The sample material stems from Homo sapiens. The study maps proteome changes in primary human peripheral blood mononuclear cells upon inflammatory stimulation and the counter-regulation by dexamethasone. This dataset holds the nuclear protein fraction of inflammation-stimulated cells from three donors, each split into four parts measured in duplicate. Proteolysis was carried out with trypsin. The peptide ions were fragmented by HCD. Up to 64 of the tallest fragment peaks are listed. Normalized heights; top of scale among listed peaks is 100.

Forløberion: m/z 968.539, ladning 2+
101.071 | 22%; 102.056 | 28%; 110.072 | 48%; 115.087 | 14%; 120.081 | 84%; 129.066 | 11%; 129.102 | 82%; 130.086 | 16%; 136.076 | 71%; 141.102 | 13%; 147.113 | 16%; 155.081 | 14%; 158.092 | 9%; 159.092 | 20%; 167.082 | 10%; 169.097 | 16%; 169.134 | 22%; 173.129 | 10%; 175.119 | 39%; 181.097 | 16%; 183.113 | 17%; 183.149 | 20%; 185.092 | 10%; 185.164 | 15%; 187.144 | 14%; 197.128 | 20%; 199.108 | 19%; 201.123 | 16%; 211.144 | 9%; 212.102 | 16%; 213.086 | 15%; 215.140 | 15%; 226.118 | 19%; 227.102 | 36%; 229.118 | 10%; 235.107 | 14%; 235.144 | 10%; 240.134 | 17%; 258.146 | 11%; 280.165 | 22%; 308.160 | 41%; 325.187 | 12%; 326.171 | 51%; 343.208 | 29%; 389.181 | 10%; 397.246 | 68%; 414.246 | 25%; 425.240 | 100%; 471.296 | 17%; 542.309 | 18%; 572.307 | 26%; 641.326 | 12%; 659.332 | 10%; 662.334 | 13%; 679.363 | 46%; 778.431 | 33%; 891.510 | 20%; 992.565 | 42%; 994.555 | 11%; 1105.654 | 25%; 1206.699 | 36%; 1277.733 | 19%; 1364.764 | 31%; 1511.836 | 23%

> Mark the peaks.
175.119 (y1) | 343.208 (y3) | 414.246 (y4) | 542.309 (y5) | 679.363 (y6) | 778.431 (y7) | 891.510 (y8) | 992.565 (y9) | 1105.654 (y10) | 1206.699 (y11) | 1277.733 (y12) | 1364.764 (y13) | 1511.836 (y14) | 213.086 (b2) | 326.171 (b3) | 425.240 (b4) | 572.307 (b5) | 659.332 (b6) | 158.092 (y1-NH3) | 662.334 (y6-NH3) | 308.160 (b3-H2O) | 641.326 (b6-H2O) | 185.092 (a2) | 397.246 (a4) | 141.102 (int AP-CO) | 169.097 (int AP) | 187.144 (int TL-CO) | 197.128 (int TL-H2O) | 215.140 (int TL) | 235.107 (int FS) | 240.134 (int APA) | 101.071 (immonium Q) | 110.072 (immonium H) | 120.081 (immonium F)

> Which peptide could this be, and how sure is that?
  (-17.03)-QTLVFSATLTLVHQAPAR: 99%

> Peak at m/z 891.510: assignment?
You are looking at y8 at m/z 891.510, which corresponds to the last 8 residues (LVHQAPAR), charge 1+.

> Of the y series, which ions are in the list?
y1, y3, y4, y5, y6, y7, y8, y9, y10, y11, y12, y13 and y14.

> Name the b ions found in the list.
b2, b3, b4, b5 and b6.

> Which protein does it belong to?
ATP-dependent RNA helicase DDX24 (DDX24, Q9GZR7), residues 502 to 519.